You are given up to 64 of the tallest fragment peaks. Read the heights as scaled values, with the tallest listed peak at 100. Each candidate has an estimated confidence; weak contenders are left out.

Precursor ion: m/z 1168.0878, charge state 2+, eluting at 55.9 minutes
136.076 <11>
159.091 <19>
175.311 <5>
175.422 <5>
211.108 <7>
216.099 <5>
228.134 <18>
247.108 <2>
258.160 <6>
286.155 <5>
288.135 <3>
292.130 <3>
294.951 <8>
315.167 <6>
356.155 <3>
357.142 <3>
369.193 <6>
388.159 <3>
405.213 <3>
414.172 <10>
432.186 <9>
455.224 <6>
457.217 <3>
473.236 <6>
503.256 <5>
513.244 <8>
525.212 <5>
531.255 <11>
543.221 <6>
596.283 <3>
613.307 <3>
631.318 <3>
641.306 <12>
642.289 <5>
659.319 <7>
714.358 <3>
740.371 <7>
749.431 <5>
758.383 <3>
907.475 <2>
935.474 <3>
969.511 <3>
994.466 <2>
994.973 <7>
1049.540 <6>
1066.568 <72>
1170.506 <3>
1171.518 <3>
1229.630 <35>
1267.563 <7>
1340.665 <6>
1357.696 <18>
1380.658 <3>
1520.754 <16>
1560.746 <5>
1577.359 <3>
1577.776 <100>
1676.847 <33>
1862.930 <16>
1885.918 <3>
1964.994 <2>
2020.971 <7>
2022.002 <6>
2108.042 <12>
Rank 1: VQSGTWVGYQYPGYRGLQYL
Match probability: 0.99
Other possibilities: none found
Modifications: none; Chemical formula: C110H155N27O30; Monoisotopic mass: 2334.1433 Da; Mass error: +7.6 ppm; Cleavages seen: 11 of 19; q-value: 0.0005; Species: Homo sapiens; Precursor neutral mass: 2334.161 Da; Specificity: one end was not made by the enzyme
Fragment annotation:
749.431 → y6+
969.511 → y8+
1066.568 → y9+
1229.630 → y10+
1357.696 → y11+
1520.754 → y12+
1577.776 → y13+
1676.847 → y14+
1862.930 → y15+
2108.042 → y18+
228.134 → b2+
315.167 → b3+
473.236 → b5+
659.319 → b6+
758.383 → b7+
405.213 → y3-H2O+
1049.540 → y9-NH3+
1340.665 → y11-NH3+
1560.746 → y13-NH3+
211.108 → b2-NH3+
455.224 → b5-H2O+
641.306 → b6-H2O+
642.289 → b6-NH3+
740.371 → b7-H2O+
631.318 → a6+
216.099 → internal QS
258.160 → internal WV-CO
286.155 → internal WV
288.135 → internal TW
292.130 → internal YQ
432.186 → internal SGTW
136.076 → immonium Y
159.091 → immonium W

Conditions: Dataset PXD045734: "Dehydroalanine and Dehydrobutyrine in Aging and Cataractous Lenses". Organism: Homo sapiens. The study quantifies dehydroalanine and dehydrobutyrine modifications on human lens proteins as a function of donor age and age-related nuclear cataract. Lenses from donors of different age groups, with or without cataract, were dissected into regions and fractionated by solubility before label-free proteomics. Conditions of this sample: material: lens fiber cells; extract: urea-insoluble fraction; lens region: outer nucleus. The digest was prepared with trypsin. Setup: Q Exactive, HCD.